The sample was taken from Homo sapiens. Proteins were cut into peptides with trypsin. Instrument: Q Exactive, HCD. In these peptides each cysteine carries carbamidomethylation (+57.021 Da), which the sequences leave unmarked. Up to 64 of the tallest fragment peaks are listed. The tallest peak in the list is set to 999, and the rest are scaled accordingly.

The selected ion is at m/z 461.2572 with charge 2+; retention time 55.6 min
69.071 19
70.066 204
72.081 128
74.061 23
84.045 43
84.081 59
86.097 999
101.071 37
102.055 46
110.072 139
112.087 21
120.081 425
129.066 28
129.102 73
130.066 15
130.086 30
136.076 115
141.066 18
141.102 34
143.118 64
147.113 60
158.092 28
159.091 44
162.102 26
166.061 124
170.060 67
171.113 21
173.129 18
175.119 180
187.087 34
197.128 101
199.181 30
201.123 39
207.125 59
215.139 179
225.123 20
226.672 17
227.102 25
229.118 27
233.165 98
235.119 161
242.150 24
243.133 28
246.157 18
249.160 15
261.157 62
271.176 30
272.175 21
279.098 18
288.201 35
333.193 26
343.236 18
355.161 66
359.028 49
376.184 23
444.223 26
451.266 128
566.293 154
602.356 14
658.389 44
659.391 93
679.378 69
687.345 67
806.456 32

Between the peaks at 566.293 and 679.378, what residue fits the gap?
Peak-to-peak difference 113.085; matches leucine or isoleucine (L/I), residue mass 113.084.

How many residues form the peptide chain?
Length: 7 residues.

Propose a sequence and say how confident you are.
ELIDYLR - 95%

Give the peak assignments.
| m/z | ion |
|---|---|
| 175.119 | y1 |
| 288.201 | y2 |
| 451.266 | y3 |
| 566.293 | y4 |
| 679.378 | y5 |
| 243.133 | b2 |
| 158.092 | y1-NH3 |
| 271.176 | y2-NH3 |
| 225.123 | b2-H2O |
| 102.055 | a1 |
| 215.139 | a2 |
| 201.123 | internal ID-CO |
| 229.118 | internal ID |
| 279.098 | internal DY |
| 84.045 | immonium E-H2O |
| 86.097 | immonium L/I |
| 112.087 | immonium R-NH3 |
| 136.076 | immonium Y |